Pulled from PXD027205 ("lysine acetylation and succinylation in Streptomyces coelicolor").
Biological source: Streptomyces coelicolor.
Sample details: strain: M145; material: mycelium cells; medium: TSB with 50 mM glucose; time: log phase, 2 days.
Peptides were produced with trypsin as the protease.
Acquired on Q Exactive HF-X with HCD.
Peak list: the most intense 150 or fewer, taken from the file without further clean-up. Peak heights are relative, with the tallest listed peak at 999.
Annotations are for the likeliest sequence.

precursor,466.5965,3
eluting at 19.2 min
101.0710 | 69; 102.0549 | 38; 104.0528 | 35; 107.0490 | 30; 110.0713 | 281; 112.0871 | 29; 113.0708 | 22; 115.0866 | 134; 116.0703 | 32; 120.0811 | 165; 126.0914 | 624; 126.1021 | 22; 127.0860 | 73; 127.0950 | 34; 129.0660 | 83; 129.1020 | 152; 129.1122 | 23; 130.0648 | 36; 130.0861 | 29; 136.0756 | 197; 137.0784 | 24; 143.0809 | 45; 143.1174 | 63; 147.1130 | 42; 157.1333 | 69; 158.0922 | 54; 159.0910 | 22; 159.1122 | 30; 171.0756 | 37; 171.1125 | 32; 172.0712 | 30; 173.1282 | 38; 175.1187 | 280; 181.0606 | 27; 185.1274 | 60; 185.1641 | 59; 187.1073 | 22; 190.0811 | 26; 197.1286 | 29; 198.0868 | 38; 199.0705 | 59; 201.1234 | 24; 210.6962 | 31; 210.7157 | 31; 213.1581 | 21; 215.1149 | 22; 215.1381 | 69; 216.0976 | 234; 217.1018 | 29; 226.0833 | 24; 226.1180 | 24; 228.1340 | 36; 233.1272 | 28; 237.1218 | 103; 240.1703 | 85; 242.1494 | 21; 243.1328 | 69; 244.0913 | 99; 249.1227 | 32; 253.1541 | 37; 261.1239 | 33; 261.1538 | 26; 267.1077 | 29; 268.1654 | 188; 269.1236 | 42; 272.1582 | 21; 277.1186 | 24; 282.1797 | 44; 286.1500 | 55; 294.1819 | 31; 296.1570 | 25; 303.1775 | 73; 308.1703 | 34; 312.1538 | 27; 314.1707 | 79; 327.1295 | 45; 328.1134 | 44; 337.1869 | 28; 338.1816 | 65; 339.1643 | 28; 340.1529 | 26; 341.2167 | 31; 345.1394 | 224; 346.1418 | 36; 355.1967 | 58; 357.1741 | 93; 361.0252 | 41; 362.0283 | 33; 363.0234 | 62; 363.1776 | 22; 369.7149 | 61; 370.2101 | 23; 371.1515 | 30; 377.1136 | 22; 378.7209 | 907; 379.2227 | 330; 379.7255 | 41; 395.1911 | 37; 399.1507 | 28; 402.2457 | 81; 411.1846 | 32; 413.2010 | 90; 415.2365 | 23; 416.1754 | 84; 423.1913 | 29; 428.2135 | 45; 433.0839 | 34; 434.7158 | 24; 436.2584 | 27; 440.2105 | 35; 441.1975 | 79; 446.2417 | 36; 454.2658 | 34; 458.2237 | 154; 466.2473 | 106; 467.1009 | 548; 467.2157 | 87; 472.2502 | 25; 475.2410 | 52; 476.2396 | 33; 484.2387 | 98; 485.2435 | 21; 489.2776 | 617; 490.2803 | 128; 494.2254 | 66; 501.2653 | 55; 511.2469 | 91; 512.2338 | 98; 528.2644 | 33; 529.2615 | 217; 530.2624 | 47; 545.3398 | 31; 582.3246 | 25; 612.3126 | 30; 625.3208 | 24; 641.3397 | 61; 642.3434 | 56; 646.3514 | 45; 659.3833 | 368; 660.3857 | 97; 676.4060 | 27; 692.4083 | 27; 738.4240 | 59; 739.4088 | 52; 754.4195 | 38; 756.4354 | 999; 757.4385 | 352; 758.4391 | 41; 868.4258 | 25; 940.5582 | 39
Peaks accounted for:
y1+ +R	175.1187
y2+ +Q	303.1775
y3+ +V	402.2457
y4+ +S	489.2776
y5+ +K[+42.0106]	659.3833
y6+ +P	756.4354
y6++	378.7209
y8+ +AI	940.5582
b2+ +TN	216.0976
b3+ +E	345.1394
b4+ +L	458.2237
b5+ +A	529.2615
y1-NH3+	158.0922
y2-NH3+	286.1500
y4-NH3+	472.2502
y6-H2O+	738.4240
y6-H2O++	369.7149
y6-NH3++	370.2101
b2-H2O+	198.0868
b2-NH3+	199.0705
b3-H2O+	327.1295
b3-NH3+	328.1134
b4-H2O+	440.2105
b4-NH3+	441.1975
b5-H2O+	511.2469
b5-NH3+	512.2338
b6-NH3+	625.3208
a5+	501.2653
int(LA-CO)	157.1333
int(SV-CO)	159.1122
int(LA)	185.1274
int(SV)	187.1073
int(EL-CO)	215.1381
int(NE-H2O)	226.0833
int(VQ)	228.1340
int(PK[+42.0106]-CO)	240.1703
int(EL)	243.1328
int(NE)	244.0913
int(PK[+42.0106])	268.1654
int(AIP)	282.1797
int(ELA)	314.1707
int(PK[+42.0106]S-H2O)	337.1869
int(NEL-H2O)	339.1643
int(PK[+42.0106]S)	355.1967
int(NEL)	357.1741
int(NELA)	428.2135
int(PK[+42.0106]SV)	454.2658
int(PK[+42.0106]SVQ)	582.3246
imm. Q	101.0710
imm. E	102.0549
imm. R-NH3	112.0871
imm. K(ac)-NH3	126.0914
imm. R	129.1122
imm. K(ac)	143.1174
imm. K(ac)-NH3 13C	127.0950
b2+ 13C	217.1018
b3+ 13C	346.1418
y6++ 13C	379.2227
y6++ 13C2	379.7255
y4+ 13C	490.2803
b5+ 13C	530.2624
y5+ 13C	660.3857
y6+ 13C	757.4385
y6+ 13C2	758.4391
Top hit: TNELAIPK[+42.0106]SVQR (confident)
Calculated monoisotopic mass: 1396.7674 Da
Share of listed intensity explained: 64%
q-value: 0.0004
Observed mass: 1396.768 Da